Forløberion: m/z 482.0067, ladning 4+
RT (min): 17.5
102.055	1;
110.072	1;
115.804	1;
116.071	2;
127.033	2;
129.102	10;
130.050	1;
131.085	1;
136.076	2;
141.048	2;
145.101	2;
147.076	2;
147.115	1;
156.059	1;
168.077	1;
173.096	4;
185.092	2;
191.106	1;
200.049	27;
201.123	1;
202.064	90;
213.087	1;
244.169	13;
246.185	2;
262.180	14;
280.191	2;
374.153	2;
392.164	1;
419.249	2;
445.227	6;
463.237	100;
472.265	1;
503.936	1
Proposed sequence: HRLDEAENLAMKGGKKQ, probability 0.60
Precursor neutral mass: 1923.998 Da
Interpreted peaks: 147.076 = y1, 130.050 = y1-NH3, 472.265 = y9-NH3++, 102.055 = imm. E, 110.072 = imm. H

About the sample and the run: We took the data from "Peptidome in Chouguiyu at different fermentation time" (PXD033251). Source organism: Siniperca chuatsi. Sample conditions: material: fermented fish (Chouguiyu); treatment: spontaneous fermentation; time: 8 days fermentation; extract: peptide extract (0.01 M HCl, ethanol deproteinised). No protease was added before measurement. MS instrument: Q Exactive HF | fragmentation: HCD.